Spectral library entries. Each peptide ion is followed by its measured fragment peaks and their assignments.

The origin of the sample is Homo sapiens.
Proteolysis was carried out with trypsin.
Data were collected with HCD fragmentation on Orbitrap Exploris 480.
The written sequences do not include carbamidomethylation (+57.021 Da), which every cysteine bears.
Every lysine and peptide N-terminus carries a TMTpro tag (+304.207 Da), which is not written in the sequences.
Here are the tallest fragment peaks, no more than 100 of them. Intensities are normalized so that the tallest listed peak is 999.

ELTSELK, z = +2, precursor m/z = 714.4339
110.071	101	?
120.080	134	?
136.076	122	?
155.082	54	?
175.119	169	?
193.497	51	?
203.183	52	?
225.784	50	?
230.170	307	?
232.177	135	?
233.180	189	?
304.208	48	?
305.214	281	intact tag
323.224	243	?
388.287	89	?
406.263	135	a_1
434.256	617	b_1
441.370	53	?
451.319	577	y_1
547.340	286	b_2
564.403	291	y_2
604.361	65	?
634.411	57	?
648.388	253	b_3
693.444	120	y_3
705.429	73	parent-H2O++
735.421	156	b_4
755.587	59	?
780.477	322	y_4
846.451	135	b_5-H2O
864.460	461	b_5
881.529	247	y_5
913.675	56	?
977.540	338	b_6
994.610	284	y_6
1031.457	56	?
1123.656	205	?
1162.104	76	?
1195.688	101	?
1198.703	116	?
1248.717	80	?
1249.714	98	?
1250.702	102	?
1266.722	571	?
1267.724	999	?
1270.733	436	?
1271.737	525	?
1272.743	547	?
Assignment confidence: firm

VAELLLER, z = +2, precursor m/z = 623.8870
110.071	39	?
112.087	39	R-NH3 immonium
115.086	24	?
116.070	56	?
120.081	73	?
120.627	20	?
120.738	39	?
120.849	24	?
120.961	20	?
121.072	15	?
121.184	36	?
121.295	27	?
136.075	35	?
157.108	15	y_1-H2O
158.092	59	y_1-NH3
159.092	16	?
171.076	18	?
175.086	14	?
175.113	12	?
175.119	533	y_1
183.148	12	?
185.128	15	?
186.940	12	?
199.180	18	?
201.087	16	?
201.122	12	?
215.139	23	?
226.118	12	?
227.175	20	?
230.170	75	?
232.176	25	?
243.133	38	?
269.124	49	?
286.176	12	?
287.134	45	y_2-NH3
304.161	44	y_2
305.214	87	intact tag
314.170	55	internal AEL
323.224	95	?
333.253	14	?
340.259	15	internal LLL
359.225	12	?
376.287	92	a_1
382.208	17	?
388.286	12	?
399.258	15	?
400.218	75	y_3-NH3
404.282	115	b_1
417.244	41	y_3
418.297	20	?
427.254	49	internal AELL
451.319	58	?
475.318	50	b_2
513.302	28	y_4-NH3
530.328	38	y_4
540.340	22	?
576.367	17	a_3
604.361	251	b_3
630.989	12	?
642.398	12	?
643.412	209	y_5
670.392	16	?
674.410	12	?
675.416	15	?
689.451	24	a_4
699.435	15	b_4-H2O
717.392	14	?
717.445	356	b_4
772.455	42	y_6
783.476	14	?
802.535	14	a_5
830.529	231	b_5
830.593	17	?
834.868	12	?
843.491	155	y_7
856.500	16	?
942.561	44	?
943.620	53	b_6
996.562	16	?
999.582	34	?
1000.564	13	?
1014.597	46	?
1015.596	48	?
1017.603	75	?
1068.605	69	?
1069.607	107	?
1071.612	65	?
1072.640	37	?
1073.620	69	?
1085.632	427	?
1086.631	999	?
1087.782	13	?
1090.647	674	?
1095.527	12	?
1113.625	14	?
1114.623	29	?
1115.625	55	?
1116.633	66	?
1118.644	46	?
1161.848	14	?
Assignment confidence: firm